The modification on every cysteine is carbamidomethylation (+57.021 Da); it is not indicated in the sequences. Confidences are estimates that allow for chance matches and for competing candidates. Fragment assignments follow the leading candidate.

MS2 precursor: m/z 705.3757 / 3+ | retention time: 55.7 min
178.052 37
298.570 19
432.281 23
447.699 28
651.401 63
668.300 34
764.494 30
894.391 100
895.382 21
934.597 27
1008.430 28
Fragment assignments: 447.70 y7^2 | 651.40 b6 | 668.30 y5 | 764.49 b7 | 894.39 y7 | 934.60 b9 | 1008.43 y8
Rank 1: LPLDVLLVATANPEDYTNR
Confidence: 0.90
Chemical formula: C94H152N24O31 | Monoisotopic mass: 2113.1055 Da | Precursor neutral mass: 2113.105 Da

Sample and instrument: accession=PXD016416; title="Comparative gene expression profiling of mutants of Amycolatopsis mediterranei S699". Source species: Amycolatopsis mediterranei S699. Digestion was done with trypsin. The mass spectrometer used for acquisition was Q Exactive.